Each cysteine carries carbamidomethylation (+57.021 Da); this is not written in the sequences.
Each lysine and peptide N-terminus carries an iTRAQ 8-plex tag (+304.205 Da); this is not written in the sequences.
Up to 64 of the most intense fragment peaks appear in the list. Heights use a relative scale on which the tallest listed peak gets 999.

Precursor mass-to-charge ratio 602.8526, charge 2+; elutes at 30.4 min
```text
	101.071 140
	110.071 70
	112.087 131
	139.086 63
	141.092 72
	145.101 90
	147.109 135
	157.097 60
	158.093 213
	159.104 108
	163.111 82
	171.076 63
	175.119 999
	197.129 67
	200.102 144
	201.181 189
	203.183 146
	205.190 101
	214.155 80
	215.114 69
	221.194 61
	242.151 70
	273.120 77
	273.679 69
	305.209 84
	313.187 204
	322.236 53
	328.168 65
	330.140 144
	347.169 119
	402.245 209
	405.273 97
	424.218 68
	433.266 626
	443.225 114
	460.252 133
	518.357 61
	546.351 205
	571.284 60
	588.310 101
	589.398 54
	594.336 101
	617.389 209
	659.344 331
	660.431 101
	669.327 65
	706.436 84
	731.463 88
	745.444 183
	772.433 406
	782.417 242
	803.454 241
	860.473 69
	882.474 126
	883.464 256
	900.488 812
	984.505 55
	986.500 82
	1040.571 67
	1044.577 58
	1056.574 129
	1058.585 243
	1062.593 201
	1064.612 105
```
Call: QLAQIGDR
ID confidence: very high, 99%
Modifications: only the fixed ones | Formula: C44[13C]7H89N16[15N]O16 | Intensity explained: 50% | Bonds covered: 6 of 7 | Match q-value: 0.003 | Observed mass: 1203.691 Da | Stretches of unproven order: G6-D7
Fragment ions: 101.071 immonium Q | 112.087 immonium R-NH3 | 158.093 y1-NH3 | 175.119 y1 | 200.102 internal-AQ | 214.155 internal-QI-CO | 242.151 internal-QI | 273.120 y2-NH3 | 313.187 internal-LAQ | 330.140 y3-NH3 | 347.169 y3 | 405.273 a1 | 433.266 b1 | 443.225 y4-NH3 | 460.252 y4 | 518.357 a2 | 546.351 b2 | 571.284 y5-NH3 | 588.310 y5 | 589.398 a3 | 594.336 parent-NH3^2 | 617.389 b3 | 659.344 y6 | 745.444 b4 | 772.433 y7

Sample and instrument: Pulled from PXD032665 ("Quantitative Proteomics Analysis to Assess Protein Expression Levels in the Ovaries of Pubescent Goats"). The material is from Capra hircus. Peptides were produced with trypsin as the protease. Spectra from Q Exactive HF.